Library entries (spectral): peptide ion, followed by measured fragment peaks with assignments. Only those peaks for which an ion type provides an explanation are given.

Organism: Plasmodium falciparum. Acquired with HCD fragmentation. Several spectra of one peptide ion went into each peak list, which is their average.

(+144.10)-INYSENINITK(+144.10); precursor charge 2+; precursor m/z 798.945
136.075  8 <Imm-Y>
145.109  18 <cleaved tag>
228.134  3 <internal NI>
230.198  4 <a1>
258.193  4 <b1>
274.189  3 <y1-17>
291.215  59 <y1>
372.235  12 <b2>
374.252  5 <y2-18>
392.262  100 <y2>
487.335  3 <y3-18>
505.346  33 <y3>
507.304  40 <a3>
535.299  34 <b3>
594.335  4 <a4>
602.364  5 <y4-17>
604.320  15 <b4-18>
619.389  66 <y4>
622.332  13 <b4>
732.473  19 <y5>
733.360  8 <b5-18>
751.376  12 <b5>
789.940  8 <prec-18^2>
790.433  25 <prec-17^2>
829.490  3 <y6-17>
846.514  16 <y6>
975.560  10 <y7>
978.500  10 <b7>
1062.592  11 <y8>
1092.544  4 <b8>
How sure: 0.99

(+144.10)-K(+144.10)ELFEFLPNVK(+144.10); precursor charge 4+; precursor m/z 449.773
145.108  3 <cleaved tag>
184.108  3 <internal PN-28>
212.103  19 <internal PN>
273.680  12 <b2^2>
277.118  4 <internal FE>
291.215  36 <y1>
292.680  14 <y4-17^2>
301.193  39 <y4^2>
311.171  2 <internal PNV>
330.219  22 <b3^2>
390.283  23 <y2>
403.754  22 <b4^2>
468.276  100 <b5^2>
487.300  12 <y3-17>
504.326  26 <y3>
541.810  93 <b6^2>
584.353  19 <y4-17>
601.380  39 <y4>
806.502  6 <b4>
907.547  2 <a5>
935.545  23 <b5>
1054.615  2 <a6>
1082.615  8 <b6>
How sure: 0.99

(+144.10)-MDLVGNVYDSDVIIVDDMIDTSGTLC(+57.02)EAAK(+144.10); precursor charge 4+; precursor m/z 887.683
136.076  100 <Imm-Y>
291.216  70 <y1>
330.130  18 <internal VDD>
362.253  41 <y2>
433.291  28 <y3>
481.158  22 <internal YDSD>
562.332  27 <y4>
603.331  47 <b4>
660.352  16 <b5>
722.363  52 <y5>
774.392  61 <b6>
835.446  23 <y6>
873.464  76 <b7>
993.516  29 <y8>
1036.529  17 <b8>
1080.548  21 <y9>
1296.626  21 <y11>
1353.614  27 <b11>
1452.683  16 <b12>
How sure: 0.99

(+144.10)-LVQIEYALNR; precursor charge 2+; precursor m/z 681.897
136.076  32 <Imm-Y>
145.109  100 <cleaved tag>
158.093  9 <y1-17>
175.120  45 <y1>
200.140  4 <internal VQ-28>
215.140  4 <internal IE-28>
225.125  3 <internal IE-18>
228.135  14 <internal VQ>
230.199  38 <a1>
235.109  4 <internal YA>
242.151  8 <internal QI>
243.135  6 <internal IE>
258.194  79 <b1>
272.137  19 <y2-17>
289.163  12 <y2>
293.115  3 <internal EY>
329.268  9 <a2>
341.219  9 <internal VQI>
357.264  37 <b2>
371.194  5 <internal QIE>
385.221  10 <y3-17>
402.248  13 <y3>
456.258  6 <y4-17>
457.327  18 <a3>
473.285  21 <y4>
485.323  93 <b3>
570.412  7 <a4>
598.407  23 <b4>
619.324  9 <y5-17>
636.349  65 <y5>
672.893  5 <prec-18^2>
673.387  21 <prec-17^2>
727.450  29 <b5>
747.380  7 <y6-18>
748.370  5 <y6-17>
765.392  68 <y6>
878.477  66 <y7>
890.516  12 <b6>
961.552  10 <b7>
988.525  16 <y8-18>
989.514  23 <y8-17>
1006.535  71 <y8>
1105.603  78 <y9>
How sure: 0.99

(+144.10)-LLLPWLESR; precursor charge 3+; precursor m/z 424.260
102.055  4 <Imm-E>
145.109  17 <cleaved tag>
158.093  26 <y1-17>
159.092  55 <Imm-W>
175.120  41 <y1>
215.140  11 <internal LE-28>
230.199  12 <a1>
243.135  9 <internal LE>
244.142  4 <y2-18>
245.126  25 <y2-17>
256.145  14 <internal PW-28>
258.195  41 <b1>
262.152  100 <y2>
272.177  7 <internal WL-28>
284.141  17 <internal PW>
300.172  3 <internal WL>
343.284  8 <a2>
371.280  95 <b2>
373.185  16 <y3-18>
374.166  6 <y3-17>
391.195  65 <y3>
456.369  31 <a3>
484.364  96 <b3>
486.268  3 <y4-18>
487.251  4 <y4-17>
504.280  84 <y4>
581.417  3 <b4>
673.336  2 <y5-17>
690.360  32 <y5>
787.414  7 <y6>
How sure: 0.99